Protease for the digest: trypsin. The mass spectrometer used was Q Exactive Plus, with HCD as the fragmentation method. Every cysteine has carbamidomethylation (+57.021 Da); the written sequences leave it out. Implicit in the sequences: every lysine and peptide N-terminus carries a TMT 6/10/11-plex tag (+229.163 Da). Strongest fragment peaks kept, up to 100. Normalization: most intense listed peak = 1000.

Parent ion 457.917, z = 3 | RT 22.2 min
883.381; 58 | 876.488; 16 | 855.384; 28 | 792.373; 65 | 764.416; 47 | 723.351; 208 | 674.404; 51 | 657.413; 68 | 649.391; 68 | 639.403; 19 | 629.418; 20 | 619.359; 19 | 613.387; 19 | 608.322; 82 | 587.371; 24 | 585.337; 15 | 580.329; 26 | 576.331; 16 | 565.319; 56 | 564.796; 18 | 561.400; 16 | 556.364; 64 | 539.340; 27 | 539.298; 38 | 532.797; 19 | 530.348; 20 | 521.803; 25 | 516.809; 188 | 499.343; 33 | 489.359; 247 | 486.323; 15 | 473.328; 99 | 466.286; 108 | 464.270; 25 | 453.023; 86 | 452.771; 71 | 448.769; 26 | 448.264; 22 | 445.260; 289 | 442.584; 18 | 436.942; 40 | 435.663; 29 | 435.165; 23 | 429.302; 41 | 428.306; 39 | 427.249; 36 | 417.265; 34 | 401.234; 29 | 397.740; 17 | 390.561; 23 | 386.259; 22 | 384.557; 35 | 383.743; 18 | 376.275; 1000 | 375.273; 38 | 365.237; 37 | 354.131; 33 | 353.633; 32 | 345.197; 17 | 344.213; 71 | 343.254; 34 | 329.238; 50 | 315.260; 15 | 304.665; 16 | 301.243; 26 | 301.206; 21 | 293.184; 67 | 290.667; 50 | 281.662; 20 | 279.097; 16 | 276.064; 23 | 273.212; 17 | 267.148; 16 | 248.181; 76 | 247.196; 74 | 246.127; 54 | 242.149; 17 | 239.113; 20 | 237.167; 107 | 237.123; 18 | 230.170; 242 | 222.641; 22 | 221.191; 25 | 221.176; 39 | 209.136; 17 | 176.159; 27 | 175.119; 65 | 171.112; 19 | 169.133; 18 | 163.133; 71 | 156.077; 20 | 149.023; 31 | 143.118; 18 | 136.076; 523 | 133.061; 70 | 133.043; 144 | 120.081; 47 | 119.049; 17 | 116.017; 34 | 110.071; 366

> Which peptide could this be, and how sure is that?
- NTYDCIK (0.99)

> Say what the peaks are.
376.275 = y1, 136.076 = immonium Y, 445.260 = b2, 489.359 = y2, 230.170 = whole tag, 723.351 = b4, 133.043 = immonium C(cam), 608.322 = b3, 344.213 = b1, 649.391 = y3, 883.381 = b5, 764.416 = y4, 427.249 = b2-H2O, 417.265 = a2, 855.384 = a5, 580.329 = a3, 276.064 = int. DC, 279.097 = int. YD

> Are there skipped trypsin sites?
No.

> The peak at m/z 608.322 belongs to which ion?
m/z: 608.322 | Ion: b3 | Description: the first 3 residues (NTY), charge 1+